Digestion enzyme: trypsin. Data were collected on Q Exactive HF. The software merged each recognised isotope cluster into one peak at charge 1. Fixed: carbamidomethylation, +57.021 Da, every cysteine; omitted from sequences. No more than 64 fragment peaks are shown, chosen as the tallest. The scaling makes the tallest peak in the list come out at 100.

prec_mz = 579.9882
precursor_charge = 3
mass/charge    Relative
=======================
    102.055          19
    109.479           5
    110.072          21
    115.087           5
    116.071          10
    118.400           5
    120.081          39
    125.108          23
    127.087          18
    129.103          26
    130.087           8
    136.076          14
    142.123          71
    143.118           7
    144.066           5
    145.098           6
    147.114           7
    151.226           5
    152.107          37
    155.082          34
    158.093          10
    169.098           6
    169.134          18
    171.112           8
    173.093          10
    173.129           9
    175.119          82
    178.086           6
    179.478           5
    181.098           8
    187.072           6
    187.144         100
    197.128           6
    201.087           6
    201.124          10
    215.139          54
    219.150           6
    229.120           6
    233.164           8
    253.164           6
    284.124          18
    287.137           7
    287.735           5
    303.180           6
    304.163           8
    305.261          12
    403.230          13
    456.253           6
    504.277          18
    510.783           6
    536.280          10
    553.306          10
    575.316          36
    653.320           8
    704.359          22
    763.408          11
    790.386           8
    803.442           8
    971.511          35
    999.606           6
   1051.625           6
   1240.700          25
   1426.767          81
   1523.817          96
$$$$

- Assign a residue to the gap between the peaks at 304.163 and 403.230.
  For a gap of 99.067, the match is valine (V), with residue mass 99.068.

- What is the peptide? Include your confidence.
  LTPGELRPAVEATVER, very strong, 99%

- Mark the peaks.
  - 102.055: immonium E
- 127.087: internal PG-CO
- 143.118: internal AV-CO
- 145.098: internal AT-CO
- 155.082: internal PG
- 158.093: y1-NH3
- 169.098: internal PA
- 171.112: internal AV
- 173.093: internal AT
- 173.129: internal TV-CO
- 175.119: y1
- 187.072: internal GE
- 187.144: a2
- 197.128: b2-H2O
- 201.087: internal EA
- 201.124: internal TV
- 215.139: b2
- 229.120: internal VE
- 284.124: internal PGE
- 287.137: y2-NH3
- 304.163: y2
- 403.230: y3
- 504.277: y4
- 553.306: internal PGELR
- 575.316: y5
- 704.359: y6
- 971.511: y9
- 1240.700: y11
- 1426.767: y13
- 1523.817: y14

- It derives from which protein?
  Sensor protein (narX, Q7WX77), residues 511 to 526.

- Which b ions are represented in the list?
  b2.

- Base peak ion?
  The peak at m/z 187.144 is assigned to a2, which represents the first 2 residues (LT), charge 1+, minus CO.

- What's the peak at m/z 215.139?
  m/z: 215.139 | Ion: b2 | Description: the first 2 residues (LT), charge 1+